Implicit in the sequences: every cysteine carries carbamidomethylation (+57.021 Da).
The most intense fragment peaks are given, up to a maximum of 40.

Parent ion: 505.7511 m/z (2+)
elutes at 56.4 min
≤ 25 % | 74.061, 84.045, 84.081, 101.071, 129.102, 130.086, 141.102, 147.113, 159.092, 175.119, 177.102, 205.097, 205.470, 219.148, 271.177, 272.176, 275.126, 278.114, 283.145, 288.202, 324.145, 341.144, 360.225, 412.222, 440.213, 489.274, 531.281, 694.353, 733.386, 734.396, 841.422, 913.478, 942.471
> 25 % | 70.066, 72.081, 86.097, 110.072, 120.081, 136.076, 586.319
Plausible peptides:
#1 GGYFPENVK 0.99
Modified residues: none
Calculated monoisotopic mass: 1009.4869 Da
Mass error: +0.7 ppm
Backbone bonds with an ion: 4 of 8
Protein: Protein flightless-1 homolog (FLII, Q13045)
Location: 22-30
Organism: Homo sapiens
Order not shown by the fragments: G1-Y3, P5-E6, N7-V8
Assigned peaks: 147.113 [y1] | 360.225 [y3] | 586.319 [y5] | 733.386 [y6] | 278.114 [b3] | 129.102 [y1-H2O] | 130.086 [y1-NH3] | 440.213 [y7-NH3^2+] | 341.144 [int(PEN)] | 70.066 [P immonium] | 72.081 [V immonium] | 84.045 [E-H2O immonium] | 84.081 [K-NH3 immonium] | 120.081 [F immonium] | 136.076 [Y immonium]

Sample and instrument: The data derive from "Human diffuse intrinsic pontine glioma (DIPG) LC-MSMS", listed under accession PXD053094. In terms of species, the sample is from Homo sapiens. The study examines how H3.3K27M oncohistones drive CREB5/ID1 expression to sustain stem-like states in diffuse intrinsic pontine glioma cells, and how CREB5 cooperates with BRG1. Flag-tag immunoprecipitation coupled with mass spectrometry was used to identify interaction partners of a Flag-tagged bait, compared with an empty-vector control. Protein digestion was performed with trypsin. Note that the data were acquired on Q Exactive HF with HCD fragmentation.